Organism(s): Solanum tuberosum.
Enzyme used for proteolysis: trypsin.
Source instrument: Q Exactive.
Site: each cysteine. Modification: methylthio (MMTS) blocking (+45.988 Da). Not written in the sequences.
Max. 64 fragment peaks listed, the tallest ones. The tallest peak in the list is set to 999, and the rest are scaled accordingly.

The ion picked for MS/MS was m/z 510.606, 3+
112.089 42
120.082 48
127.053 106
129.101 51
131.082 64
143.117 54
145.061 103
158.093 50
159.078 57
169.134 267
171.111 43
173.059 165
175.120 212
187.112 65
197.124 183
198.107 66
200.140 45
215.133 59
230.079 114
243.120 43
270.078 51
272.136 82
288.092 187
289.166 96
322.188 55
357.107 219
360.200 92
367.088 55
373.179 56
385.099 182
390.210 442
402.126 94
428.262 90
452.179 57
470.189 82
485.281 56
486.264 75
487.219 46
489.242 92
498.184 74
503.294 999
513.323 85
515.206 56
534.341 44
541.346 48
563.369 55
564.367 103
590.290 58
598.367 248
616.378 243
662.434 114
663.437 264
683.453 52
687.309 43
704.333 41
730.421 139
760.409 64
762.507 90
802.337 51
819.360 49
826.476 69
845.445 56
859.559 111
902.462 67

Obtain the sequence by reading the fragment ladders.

The precursor, m/z 510.606 with charge state 3+, has neutral mass 1528.796 Da.

The y-ion series, read from the C-terminus, with a start of 19.018 (water plus a proton):
y1 175.120: +156.102 = R
y2 289.166: +114.046 = N
y3 360.200: +71.034 = A
y4 489.242: +129.042 = E
y5 590.290: +101.048 = T
y6 704.333: +114.043 = N
y7 819.360: +115.027 = D
From: last y ion; to: whole peptide (MH+); difference: 710.44 = an open gap

b ions in order from the N-terminus, measured from a proton (1.007):
b ion 428.262: +427.255 = an open gap
b ion 541.346: +113.084 = L/I
b ion 598.367: +57.021 = G
b ion 826.476: +228.109 = possibly D + L/I, or E + V, or M + P

Between the cleavages of b 598.367 and y 819.360, by the precursor mass: 113.08 = L/I

Putting the steps together: {427.255}LGLDNTEANR. This is not a full sequence. I and L are not distinguished.

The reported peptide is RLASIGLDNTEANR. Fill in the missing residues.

427.255: RLAS, 427.254 by calculation
Its calculated mass is 1528.796 Da, and the precursor gives 1528.796.

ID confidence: secure, 99%
Fragment assignments:
y1-NH3	158.09
y1	175.12
y2-NH3	272.14
y2	289.17
y3	360.20
b4	428.26
y4	489.24
b5	541.35
y5	590.29
b6	598.37
y6-NH3	687.31
y6	704.33
y7-NH3	802.34
y7	819.36
b8	826.48